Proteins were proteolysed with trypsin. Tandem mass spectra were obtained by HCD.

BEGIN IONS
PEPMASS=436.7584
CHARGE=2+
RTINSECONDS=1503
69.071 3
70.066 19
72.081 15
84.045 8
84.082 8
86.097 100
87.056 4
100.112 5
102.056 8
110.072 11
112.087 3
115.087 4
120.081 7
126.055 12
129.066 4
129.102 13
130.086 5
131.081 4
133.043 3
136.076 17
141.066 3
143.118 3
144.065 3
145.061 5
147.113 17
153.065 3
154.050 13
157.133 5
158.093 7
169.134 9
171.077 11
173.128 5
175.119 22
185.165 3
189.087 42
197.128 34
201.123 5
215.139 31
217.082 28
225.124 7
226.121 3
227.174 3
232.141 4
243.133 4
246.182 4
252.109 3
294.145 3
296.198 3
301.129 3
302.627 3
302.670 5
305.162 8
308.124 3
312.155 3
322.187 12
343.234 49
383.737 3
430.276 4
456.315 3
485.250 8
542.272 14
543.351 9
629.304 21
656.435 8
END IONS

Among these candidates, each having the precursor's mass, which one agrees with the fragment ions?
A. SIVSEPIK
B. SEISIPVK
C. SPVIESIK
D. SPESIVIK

B, namely SEISIPVK.

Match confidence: near certain, 99%
Matched peaks:
immonium P 70.066
immonium V 72.081
immonium E-H2O 84.045
immonium K-NH3 84.082
immonium L/I 86.097
immonium E 102.056
y1-H2O 129.102
y1-NH3 130.086
y1 147.113
int PV-CO 169.134
int IS-CO 173.128
a2 189.087
int PV 197.128
int IS 201.123
int EI-CO 215.139
b2 217.082
int EI-H2O 225.124
int EI 243.133
y2 246.182
b3-H2O 312.155
y3 343.234
y4 456.315
y5 543.351
y6 656.435